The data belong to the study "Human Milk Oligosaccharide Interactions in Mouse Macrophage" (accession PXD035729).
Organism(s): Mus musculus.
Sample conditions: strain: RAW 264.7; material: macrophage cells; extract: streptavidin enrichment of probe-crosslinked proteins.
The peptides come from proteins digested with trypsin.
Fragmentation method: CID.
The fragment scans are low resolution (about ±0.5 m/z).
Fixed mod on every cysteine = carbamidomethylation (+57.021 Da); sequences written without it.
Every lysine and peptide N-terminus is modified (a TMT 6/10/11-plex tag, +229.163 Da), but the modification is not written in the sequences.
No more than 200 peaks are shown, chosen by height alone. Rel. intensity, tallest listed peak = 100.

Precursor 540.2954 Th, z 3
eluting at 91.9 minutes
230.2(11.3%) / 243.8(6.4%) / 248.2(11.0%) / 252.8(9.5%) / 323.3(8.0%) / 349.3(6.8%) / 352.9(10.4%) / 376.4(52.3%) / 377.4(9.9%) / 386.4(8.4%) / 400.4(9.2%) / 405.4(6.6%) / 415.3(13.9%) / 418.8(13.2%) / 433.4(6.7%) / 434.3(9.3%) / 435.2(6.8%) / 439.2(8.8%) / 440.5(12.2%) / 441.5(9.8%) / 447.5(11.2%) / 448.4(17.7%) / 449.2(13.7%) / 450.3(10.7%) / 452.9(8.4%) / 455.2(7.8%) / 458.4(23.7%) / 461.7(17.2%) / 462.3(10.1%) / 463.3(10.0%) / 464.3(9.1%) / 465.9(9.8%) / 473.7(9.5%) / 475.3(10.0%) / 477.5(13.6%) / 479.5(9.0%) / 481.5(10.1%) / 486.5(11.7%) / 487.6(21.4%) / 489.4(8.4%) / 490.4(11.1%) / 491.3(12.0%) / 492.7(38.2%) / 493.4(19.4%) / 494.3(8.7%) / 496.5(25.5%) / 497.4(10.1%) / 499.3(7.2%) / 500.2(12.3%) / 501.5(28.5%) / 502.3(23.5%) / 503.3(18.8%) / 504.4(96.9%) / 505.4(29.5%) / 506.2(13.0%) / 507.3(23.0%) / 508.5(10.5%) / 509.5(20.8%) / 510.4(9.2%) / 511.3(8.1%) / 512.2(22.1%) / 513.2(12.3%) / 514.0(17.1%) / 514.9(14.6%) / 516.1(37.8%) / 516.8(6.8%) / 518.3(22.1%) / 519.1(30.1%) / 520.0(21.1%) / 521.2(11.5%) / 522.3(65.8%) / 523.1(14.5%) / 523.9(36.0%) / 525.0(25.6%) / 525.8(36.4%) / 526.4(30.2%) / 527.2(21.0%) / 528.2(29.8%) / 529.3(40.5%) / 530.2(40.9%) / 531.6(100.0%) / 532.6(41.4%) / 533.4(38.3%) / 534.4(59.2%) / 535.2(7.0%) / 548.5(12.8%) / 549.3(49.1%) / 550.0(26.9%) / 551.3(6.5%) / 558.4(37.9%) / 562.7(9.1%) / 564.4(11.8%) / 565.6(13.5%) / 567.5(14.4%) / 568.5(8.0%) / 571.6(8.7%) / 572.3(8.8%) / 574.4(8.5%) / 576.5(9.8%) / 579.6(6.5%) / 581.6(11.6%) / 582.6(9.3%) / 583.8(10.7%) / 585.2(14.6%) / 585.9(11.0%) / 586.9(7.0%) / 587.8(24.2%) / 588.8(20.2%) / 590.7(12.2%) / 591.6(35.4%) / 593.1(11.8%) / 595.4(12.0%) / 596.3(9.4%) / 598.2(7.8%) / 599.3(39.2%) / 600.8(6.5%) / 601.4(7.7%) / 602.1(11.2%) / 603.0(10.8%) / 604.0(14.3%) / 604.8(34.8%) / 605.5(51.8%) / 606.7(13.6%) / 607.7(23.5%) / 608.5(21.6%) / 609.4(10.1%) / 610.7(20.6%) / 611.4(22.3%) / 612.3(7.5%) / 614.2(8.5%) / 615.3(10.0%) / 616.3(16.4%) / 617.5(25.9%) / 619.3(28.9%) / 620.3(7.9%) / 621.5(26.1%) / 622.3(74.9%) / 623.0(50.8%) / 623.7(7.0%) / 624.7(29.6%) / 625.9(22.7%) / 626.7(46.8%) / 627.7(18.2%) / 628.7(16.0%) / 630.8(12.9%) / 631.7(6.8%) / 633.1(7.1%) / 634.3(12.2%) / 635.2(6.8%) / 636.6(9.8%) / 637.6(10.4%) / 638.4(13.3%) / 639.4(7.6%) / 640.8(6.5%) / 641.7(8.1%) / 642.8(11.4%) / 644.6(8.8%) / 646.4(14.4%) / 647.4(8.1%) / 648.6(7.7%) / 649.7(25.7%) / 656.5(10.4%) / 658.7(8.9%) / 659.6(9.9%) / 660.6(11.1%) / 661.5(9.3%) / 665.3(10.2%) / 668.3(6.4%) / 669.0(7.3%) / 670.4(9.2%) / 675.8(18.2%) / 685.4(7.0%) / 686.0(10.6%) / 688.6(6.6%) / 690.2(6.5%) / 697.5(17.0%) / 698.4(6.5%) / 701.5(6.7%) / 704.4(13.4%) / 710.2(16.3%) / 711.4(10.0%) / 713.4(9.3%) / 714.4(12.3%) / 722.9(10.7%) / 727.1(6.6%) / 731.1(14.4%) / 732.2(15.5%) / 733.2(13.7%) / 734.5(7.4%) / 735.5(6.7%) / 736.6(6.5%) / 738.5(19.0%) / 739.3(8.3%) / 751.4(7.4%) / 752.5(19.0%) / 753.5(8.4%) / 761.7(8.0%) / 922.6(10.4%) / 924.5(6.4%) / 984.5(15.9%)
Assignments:
352.9,y4++
376.4,y1
377.4,y1 isotope
492.7,b6-H2O++
504.4,y2
505.4,y2 isotope
534.4,prec-H2O+++
549.3,b7-H2O++
558.4,b7++
617.5,y3
622.3,b8++
704.4,y4
Leading candidate: SCFQYSIQK, 0.85
Calculated monoisotopic mass: 1617.8591 Da; Protein's organism: Mus musculus; Neutral mass: 1617.864 Da; Specificity: one end was not made by the enzyme; Order not shown by the fragments: S1-Y5